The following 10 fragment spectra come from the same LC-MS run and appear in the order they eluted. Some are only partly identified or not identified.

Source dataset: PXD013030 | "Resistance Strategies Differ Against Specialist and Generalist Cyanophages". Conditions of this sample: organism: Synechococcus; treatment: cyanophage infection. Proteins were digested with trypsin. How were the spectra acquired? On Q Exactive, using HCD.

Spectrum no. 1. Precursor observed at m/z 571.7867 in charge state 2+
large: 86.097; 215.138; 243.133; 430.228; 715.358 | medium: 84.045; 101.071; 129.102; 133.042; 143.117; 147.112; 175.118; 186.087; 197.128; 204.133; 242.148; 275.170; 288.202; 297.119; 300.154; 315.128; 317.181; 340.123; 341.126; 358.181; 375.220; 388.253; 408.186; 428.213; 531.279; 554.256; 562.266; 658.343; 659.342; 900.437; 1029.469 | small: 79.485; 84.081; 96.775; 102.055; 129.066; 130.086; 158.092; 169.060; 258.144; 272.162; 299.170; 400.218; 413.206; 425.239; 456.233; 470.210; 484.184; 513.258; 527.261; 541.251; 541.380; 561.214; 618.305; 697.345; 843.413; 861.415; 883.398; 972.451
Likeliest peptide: LEGQPSTPE[+57.0215]K, probability 65%
Measured neutral mass: 1141.559 Da
Assigned peaks: 147.112 [y1] | 430.228 [y3] | 531.279 [y4] | 618.305 [y5] | 715.358 [y6] | 358.181 [y6++] | 843.413 [y7] | 900.437 [y8] | 1029.469 [y9] | 243.133 [b2] | 300.154 [b3] | 428.213 [b4] | 129.102 [y1-H2O] | 130.086 [y1-NH3] | 413.206 [y3-NH3] | 513.258 [y4-H2O] | 697.345 [y6-H2O] | 215.138 [a2] | 272.162 [a3] | 400.218 [a4] | 158.092 [internal GQ-CO] | 186.087 [internal GQ] | 297.119 [internal EGQ-H2O] | 315.128 [internal EGQ] | 84.045 [Imm-E-H2O] | 84.081 [Imm-K-NH3] | 86.097 [Imm-L/I] | 101.071 [Imm-Q] | 102.055 [Imm-E]

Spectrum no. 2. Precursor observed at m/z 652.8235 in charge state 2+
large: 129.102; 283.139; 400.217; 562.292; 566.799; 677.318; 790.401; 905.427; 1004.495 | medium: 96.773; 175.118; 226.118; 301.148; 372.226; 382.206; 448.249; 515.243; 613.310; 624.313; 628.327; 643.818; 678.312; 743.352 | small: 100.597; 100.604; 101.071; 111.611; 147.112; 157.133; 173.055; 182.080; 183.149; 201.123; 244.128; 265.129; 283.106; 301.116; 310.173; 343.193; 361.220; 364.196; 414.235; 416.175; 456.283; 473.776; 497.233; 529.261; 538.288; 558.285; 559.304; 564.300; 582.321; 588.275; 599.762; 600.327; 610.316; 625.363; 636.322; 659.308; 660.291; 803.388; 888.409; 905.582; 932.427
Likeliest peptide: GDKVDLN[+0.9840]NSSVR, probability 99%
Elemental formula: C52H89N17O22
Calculated monoisotopic mass: 1303.6368 Da
Share of listed intensity explained: 71%
Measured neutral mass: 1303.632 Da
Assigned peaks: 175.118 [y1] | 361.220 [y3] | 448.249 [y4] | 562.292 [y5] | 677.318 [y6] | 790.401 [y7] | 905.427 [y8] | 1004.495 [y9] | 566.799 [y10++] | 624.313 [y11++] | 173.055 [b2] | 301.148 [b3] | 400.217 [b4] | 515.243 [b5] | 628.327 [b6] | 743.352 [b7] | 659.308 [y6-H2O] | 660.291 [y6-NH3] | 888.409 [y8-NH3] | 558.285 [y10-NH3++] | 283.139 [b3-H2O] | 382.206 [b4-H2O] | 497.233 [b5-H2O] | 610.316 [b6-H2O] | 643.818 [prec-H2O++] | 244.128 [internal DK] | 343.193 [internal DKV] | 456.283 [internal KVDL]

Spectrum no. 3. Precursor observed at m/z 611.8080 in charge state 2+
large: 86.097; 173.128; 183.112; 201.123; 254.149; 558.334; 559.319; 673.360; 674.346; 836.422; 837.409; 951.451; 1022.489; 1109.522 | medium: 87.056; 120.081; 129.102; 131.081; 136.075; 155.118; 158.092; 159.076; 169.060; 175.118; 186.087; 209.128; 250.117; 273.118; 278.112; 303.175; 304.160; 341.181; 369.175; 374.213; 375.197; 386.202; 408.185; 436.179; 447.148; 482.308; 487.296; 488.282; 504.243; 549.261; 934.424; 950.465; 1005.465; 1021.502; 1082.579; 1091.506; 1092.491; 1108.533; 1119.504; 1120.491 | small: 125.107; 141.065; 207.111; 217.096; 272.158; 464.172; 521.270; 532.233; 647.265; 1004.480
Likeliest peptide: LSANYDAIAQ[+0.9840]R, probability 95%
Elemental formula: C52H83N15O19
Calculated monoisotopic mass: 1221.5990 Da
Share of listed intensity explained: 72%
Measured neutral mass: 1221.601 Da
Assigned peaks: 175.118 [y1] | 304.160 [y2] | 375.197 [y3] | 488.282 [y4] | 559.319 [y5] | 674.346 [y6] | 837.409 [y7] | 951.451 [y8] | 1022.489 [y9] | 1109.522 [y10] | 201.123 [b2] | 272.158 [b3] | 386.202 [b4] | 549.261 [b5] | 158.092 [y1-NH3] | 934.424 [y8-NH3] | 1004.480 [y9-H2O] | 1005.465 [y9-NH3] | 1091.506 [y10-H2O] | 1092.491 [y10-NH3] | 183.112 [b2-H2O] | 254.149 [b3-H2O] | 369.175 [b4-NH3] | 532.233 [b5-NH3] | 647.265 [b6-NH3] | 173.128 [a2] | 521.270 [a5] | 131.081 [internal SA-CO] | 141.065 [internal SA-H2O] | 159.076 [internal SA] | 186.087 [internal AN] | 250.117 [internal NY-CO] | 273.118 [internal SAN] | 278.112 [internal NY] | 436.179 [internal SANY] | 86.097 [Imm-L/I] | 87.056 [Imm-N] | 136.075 [Imm-Y]

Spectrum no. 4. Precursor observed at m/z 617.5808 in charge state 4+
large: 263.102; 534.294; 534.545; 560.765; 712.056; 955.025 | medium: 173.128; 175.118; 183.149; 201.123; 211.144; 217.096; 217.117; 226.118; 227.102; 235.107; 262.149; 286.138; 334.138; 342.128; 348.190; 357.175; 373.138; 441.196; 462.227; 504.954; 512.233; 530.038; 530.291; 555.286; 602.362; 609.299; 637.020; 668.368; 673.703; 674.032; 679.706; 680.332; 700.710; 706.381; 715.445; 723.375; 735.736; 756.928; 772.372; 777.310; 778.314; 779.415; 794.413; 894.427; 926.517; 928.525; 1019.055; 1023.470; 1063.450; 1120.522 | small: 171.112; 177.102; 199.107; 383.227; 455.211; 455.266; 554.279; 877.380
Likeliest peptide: FDAPQGPIEVRPNHH[+57.0215]ISQIVR, probability 65% / FDAPQGPIEVRPNH[+57.0215]HISQIVR, probability 10%
Localization is not certain.
Measured neutral mass: 2466.294 Da
Assigned peaks for the leading candidate: 175.118 [y1] | 602.362 [y5] | 715.445 [y6] | 455.266 [y7++] | 756.928 [y12++] | 504.954 [y12+++] | 926.517 [y15++] | 955.025 [y16++] | 637.020 [y16+++] | 1019.055 [y17++] | 679.706 [y17+++] | 712.056 [y18+++] | 534.294 [y18++++] | 735.736 [y19+++] | 263.102 [b2] | 334.138 [b3] | 235.107 [a2] | 534.545 [y18++++ isotope]

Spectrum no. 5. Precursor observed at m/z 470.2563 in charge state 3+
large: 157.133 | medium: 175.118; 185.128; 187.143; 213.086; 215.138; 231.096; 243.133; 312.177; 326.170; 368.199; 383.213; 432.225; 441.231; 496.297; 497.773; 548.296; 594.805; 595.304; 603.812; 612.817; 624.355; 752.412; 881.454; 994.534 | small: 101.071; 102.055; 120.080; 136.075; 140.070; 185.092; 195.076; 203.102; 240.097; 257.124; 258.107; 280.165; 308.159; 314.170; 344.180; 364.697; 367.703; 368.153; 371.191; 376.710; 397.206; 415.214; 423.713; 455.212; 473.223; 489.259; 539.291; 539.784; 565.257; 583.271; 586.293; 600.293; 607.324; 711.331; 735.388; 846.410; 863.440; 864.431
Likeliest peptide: not identified
Measured neutral mass: 1407.747 Da

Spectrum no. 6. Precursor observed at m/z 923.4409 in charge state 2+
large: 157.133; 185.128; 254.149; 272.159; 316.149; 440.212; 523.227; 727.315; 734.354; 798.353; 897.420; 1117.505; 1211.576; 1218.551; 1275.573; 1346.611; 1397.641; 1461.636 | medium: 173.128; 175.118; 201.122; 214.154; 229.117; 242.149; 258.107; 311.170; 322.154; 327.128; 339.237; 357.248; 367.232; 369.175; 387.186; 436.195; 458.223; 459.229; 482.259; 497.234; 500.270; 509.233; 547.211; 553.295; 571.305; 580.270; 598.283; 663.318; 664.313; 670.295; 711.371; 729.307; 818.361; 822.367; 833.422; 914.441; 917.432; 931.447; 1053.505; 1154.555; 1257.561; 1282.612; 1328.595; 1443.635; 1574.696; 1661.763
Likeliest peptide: no reliable match
Measured neutral mass: 1844.867 Da

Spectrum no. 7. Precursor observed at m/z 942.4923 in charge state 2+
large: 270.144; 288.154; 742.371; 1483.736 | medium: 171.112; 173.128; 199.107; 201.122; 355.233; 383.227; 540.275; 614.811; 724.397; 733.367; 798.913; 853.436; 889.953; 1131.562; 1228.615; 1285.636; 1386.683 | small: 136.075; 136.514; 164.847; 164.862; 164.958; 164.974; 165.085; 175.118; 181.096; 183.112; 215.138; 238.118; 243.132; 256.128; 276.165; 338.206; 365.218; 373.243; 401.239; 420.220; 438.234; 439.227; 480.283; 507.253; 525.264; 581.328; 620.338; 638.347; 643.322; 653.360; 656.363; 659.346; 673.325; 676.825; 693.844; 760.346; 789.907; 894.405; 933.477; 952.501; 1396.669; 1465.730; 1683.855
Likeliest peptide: SLSLPTGP[+15.9949]YVEALTYTR, probability 40%
Measured neutral mass: 1882.970 Da
Assigned peaks: 175.118 [y1] | 276.165 [y2] | 439.227 [y3] | 540.275 [y4] | 653.360 [y5] | 724.397 [y6] | 853.436 [y7] | 952.501 [y8] | 1228.615 [y10] | 614.811 [y10++] | 1285.636 [y11] | 643.322 [y11++] | 1386.683 [y12] | 693.844 [y12++] | 1483.736 [y13] | 742.371 [y13++] | 798.913 [y14++] | 1683.855 [y15] | 201.122 [b2] | 288.154 [b3] | 401.239 [b4] | 656.363 [b7] | 1465.730 [y13-H2O] | 733.367 [y13-H2O++] | 789.907 [y14-H2O++] | 183.112 [b2-H2O] | 270.144 [b3-H2O] | 383.227 [b4-H2O] | 480.283 [b5-H2O] | 581.328 [b6-H2O] | 638.347 [b7-H2O] | 173.128 [a2] | 373.243 [a4] | 933.477 [prec-H2O++] | 171.112 [internal PT-CO] | 181.096 [internal PT-H2O] | 199.107 [internal PT] | 215.138 [internal LT] | 238.118 [internal PTG-H2O] | 256.128 [internal PTG] | 136.075 [Imm-Y]

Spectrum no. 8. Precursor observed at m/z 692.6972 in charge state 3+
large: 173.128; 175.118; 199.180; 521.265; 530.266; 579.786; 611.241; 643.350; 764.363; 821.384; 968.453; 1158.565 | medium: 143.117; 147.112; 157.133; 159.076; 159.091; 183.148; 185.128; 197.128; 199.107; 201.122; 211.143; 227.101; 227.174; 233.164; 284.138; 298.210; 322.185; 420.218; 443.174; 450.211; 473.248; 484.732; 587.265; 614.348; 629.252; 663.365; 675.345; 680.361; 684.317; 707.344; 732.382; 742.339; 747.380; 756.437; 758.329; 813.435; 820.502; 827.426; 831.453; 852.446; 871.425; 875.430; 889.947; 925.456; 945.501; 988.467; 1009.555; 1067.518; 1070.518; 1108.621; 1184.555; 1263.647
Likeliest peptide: LIDQ[+0.9840]DKVPVVFGGWTSASR, probability 95%
Elemental formula: C94H146N24O29
Calculated monoisotopic mass: 2075.0688 Da
Share of listed intensity explained: 37%
Measured neutral mass: 2075.070 Da
Assigned peaks: 175.118 [y1] | 420.218 [y4] | 521.265 [y5] | 707.344 [y6] | 764.363 [y7] | 821.384 [y8] | 968.453 [y9] | 484.732 [y9++] | 1067.518 [y10] | 1263.647 [y12] | 925.456 [y17++] | 227.174 [b2] | 813.435 [b7] | 1009.555 [b9] | 1108.621 [b10] | 199.180 [a2] | 159.091 [Imm-W]

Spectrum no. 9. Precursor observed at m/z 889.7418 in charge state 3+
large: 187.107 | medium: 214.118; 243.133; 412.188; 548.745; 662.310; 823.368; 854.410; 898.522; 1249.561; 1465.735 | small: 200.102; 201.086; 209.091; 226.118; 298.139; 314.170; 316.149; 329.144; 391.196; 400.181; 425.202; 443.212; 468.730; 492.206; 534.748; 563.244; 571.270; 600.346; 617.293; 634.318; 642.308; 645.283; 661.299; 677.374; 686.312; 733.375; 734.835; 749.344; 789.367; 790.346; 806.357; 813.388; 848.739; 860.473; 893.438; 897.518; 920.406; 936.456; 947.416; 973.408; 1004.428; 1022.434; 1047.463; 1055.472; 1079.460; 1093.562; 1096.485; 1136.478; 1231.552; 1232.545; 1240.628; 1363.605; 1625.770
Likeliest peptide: VNYN[+0.9840]GISGSEGGINTNNFAQAELEPA, probability 85%
Elemental formula: C113H171N31O44
Calculated monoisotopic mass: 2666.2096 Da
Share of listed intensity explained: 54%
Measured neutral mass: 2666.204 Da
Assigned peaks: 187.107 [y2] | 316.149 [y3] | 214.118 [b2] | 492.206 [b4] | 662.310 [b6] | 749.344 [b7] | 806.357 [b8] | 1022.434 [b10] | 1079.460 [b11] | 1136.478 [b12] | 1249.561 [b13] | 1363.605 [b14] | 298.139 [y3-H2O] | 645.283 [b6-NH3] | 1004.428 [b10-H2O] | 1231.552 [b13-H2O] | 1232.545 [b13-NH3] | 634.318 [a6] | 200.102 [internal AQ] | 201.086 [internal AE] | 243.133 [internal EL] | 314.170 [internal AEL] | 329.144 [internal QAE] | 400.181 [internal AQAE] | 443.212 [internal AELE]

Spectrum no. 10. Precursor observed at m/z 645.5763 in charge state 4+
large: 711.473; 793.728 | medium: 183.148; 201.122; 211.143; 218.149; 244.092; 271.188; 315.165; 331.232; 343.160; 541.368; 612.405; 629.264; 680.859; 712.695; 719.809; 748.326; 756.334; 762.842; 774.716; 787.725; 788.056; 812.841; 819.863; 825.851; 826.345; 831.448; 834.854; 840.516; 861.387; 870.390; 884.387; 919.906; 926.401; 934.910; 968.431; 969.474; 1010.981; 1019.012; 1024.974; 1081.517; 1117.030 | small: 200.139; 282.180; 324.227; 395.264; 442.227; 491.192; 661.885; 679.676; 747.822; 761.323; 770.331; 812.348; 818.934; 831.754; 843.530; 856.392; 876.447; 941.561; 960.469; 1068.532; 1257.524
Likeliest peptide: SLGGEVVGEDYLPLGNTEVAPIIAK + a calcium ion in place of two protons (+37.947 Da) (site open), probability 90%
Measured neutral mass: 2578.276 Da
Assigned peaks: 218.149 [y2] | 331.232 [y3] | 541.368 [y5] | 271.188 [y5++] | 612.405 [y6] | 711.473 [y7] | 840.516 [y8] | 941.561 [y9] | 661.885 [y13++] | 876.447 [y16++] | 969.474 [y18++] | 1019.012 [y19++] | 201.122 [b2] | 315.165 [b4] | 1257.524 [b12] | 200.139 [y2-H2O] | 960.469 [y18-H2O++] | 244.092 [internal GGE] | 282.180 [internal API] | 324.227 [internal LPL] | 343.160 [internal GGEV] | 395.264 [internal APII]